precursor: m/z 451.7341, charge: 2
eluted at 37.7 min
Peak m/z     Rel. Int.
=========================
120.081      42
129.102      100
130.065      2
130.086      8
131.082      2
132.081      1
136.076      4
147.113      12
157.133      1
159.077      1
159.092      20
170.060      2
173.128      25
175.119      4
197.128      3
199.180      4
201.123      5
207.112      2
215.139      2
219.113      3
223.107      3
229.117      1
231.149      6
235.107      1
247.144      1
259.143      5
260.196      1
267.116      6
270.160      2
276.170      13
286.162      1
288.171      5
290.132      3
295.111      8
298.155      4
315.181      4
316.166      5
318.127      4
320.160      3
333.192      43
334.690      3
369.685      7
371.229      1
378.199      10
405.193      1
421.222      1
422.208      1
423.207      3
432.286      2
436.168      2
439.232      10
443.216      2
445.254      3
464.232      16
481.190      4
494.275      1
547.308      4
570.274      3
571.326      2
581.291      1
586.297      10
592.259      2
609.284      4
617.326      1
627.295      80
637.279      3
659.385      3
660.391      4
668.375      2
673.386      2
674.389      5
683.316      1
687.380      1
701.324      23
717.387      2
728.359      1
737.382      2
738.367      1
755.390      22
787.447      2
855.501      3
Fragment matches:
147.113	y1+ +K
333.192	y2+ +W
464.232	y3+ +M
627.295	y4+ +Y
755.390	y5+ +K
378.199	y5++
276.170	b2+ +FK
439.232	b3+ +Y
570.274	b4+ +M
129.102	y1-H2O+
130.086	y1-NH3+
315.181	y2-H2O+
316.166	y2-NH3+
609.284	y4-H2O+
738.367	y5-NH3+
369.685	y5-NH3++
259.143	b2-NH3+
421.222	b3-H2O+
422.208	b3-NH3+
443.216	parent-NH3++
267.116	int. YM-CO
290.132	int. MW-CO
295.111	int. YM
318.127	int. MW
423.207	int. KYM
481.190	int. YMW
120.081	imm. F
136.076	imm. Y
159.092	imm. W
Call: FKYMWK
Confidence in the match: high
Modifications: none | Molecular formula: C46H63N9O8S | Source protein: Sperm acrosome membrane-associated protein 1 (SPACA1, Q9HBV2) | Residues: 147-152 | Protein's organism: Homo sapiens | Precursor neutral mass: 901.454 Da | Order not shown by the fragments: none

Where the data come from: The sample derives from Homo sapiens. Cleavage enzyme: trypsin. Frag. method: HCD.